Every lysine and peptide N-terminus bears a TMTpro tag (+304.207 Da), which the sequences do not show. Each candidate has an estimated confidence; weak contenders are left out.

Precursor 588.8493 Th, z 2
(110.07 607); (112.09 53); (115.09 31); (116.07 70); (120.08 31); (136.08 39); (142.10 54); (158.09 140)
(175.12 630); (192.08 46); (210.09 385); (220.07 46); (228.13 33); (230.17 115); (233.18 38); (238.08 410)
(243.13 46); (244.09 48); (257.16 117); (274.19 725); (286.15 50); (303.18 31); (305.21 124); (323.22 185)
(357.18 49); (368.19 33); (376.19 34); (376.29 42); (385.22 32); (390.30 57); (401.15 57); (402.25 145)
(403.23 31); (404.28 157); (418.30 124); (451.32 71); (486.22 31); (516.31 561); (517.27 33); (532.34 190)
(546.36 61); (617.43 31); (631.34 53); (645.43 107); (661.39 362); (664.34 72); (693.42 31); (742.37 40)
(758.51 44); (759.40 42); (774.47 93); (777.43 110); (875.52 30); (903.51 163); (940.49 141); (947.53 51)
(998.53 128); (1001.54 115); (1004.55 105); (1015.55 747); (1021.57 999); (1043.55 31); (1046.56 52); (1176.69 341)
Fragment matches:
m/z 175.12: y1+
m/z 274.19: y2+
m/z 403.23: y3+
m/z 516.31: y4+
m/z 631.34: y5+
m/z 759.40: y6+
m/z 418.30: b1+
m/z 546.36: b2+
m/z 661.39: b3+
m/z 774.47: b4+
m/z 903.51: b5+
m/z 158.09: y1-NH3+
m/z 257.16: y2-NH3+
m/z 385.22: y3-H2O+
m/z 742.37: y6-NH3+
m/z 390.30: a1+
m/z 875.52: a5+
m/z 1176.69: parent+
m/z 357.18: QDL internal
m/z 486.22: QDLE internal
m/z 112.09: immonium R-NH3
m/z 305.21: tag ion
Candidate: LQDLEVR, almost certain
Modified residues: only the fixed ones
Calculated mass: 1175.6835 Da
Error: +0.5 ppm
Explained intensity: 40%
Bond coverage: 6 of 6
Taxon: Homo sapiens
Precursor neutral mass: 1175.684 Da
Order not shown by the fragments: none

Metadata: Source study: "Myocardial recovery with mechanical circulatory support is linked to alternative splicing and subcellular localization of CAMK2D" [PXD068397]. Origin (species): Homo sapiens. Digestion was done with trypsin. MS used: Q Exactive HF-X. These are deconvoluted peaks, so an ion of higher charge, the precursor included, can appear at its 1+ m/z.